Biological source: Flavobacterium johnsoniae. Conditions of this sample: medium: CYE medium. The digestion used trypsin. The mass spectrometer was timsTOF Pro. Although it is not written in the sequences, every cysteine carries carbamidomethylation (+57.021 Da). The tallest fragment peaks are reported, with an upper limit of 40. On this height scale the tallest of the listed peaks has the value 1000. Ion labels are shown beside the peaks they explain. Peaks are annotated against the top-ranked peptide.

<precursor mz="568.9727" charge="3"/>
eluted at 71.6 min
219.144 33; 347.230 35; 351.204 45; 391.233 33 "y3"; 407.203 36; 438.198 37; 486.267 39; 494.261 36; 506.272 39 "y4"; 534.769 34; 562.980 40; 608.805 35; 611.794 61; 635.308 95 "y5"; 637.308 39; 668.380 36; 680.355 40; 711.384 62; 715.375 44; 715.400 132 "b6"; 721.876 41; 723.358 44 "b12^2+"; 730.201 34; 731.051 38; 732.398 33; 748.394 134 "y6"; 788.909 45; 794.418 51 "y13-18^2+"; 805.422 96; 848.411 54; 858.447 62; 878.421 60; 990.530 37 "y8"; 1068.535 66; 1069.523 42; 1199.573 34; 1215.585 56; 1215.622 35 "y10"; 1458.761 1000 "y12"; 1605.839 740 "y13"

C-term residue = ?
Lysine [K].

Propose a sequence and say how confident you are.
VFSRPQIELEDMLK
ID confidence: 99%

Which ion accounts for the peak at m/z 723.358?
Ion b12^2+ is the peak at m/z 723.358: the first 12 residues (VFSRPQIELEDM), charge 2+.

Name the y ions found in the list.
y3, y4, y5, y6, y8, y10, y12 and y13.

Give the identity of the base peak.
m/z 1458.761 is y12: the last 12 residues (SRPQIELEDMLK), charge 1+.

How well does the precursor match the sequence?
Calculated m/z: 568.9712; error: +2.7 ppm.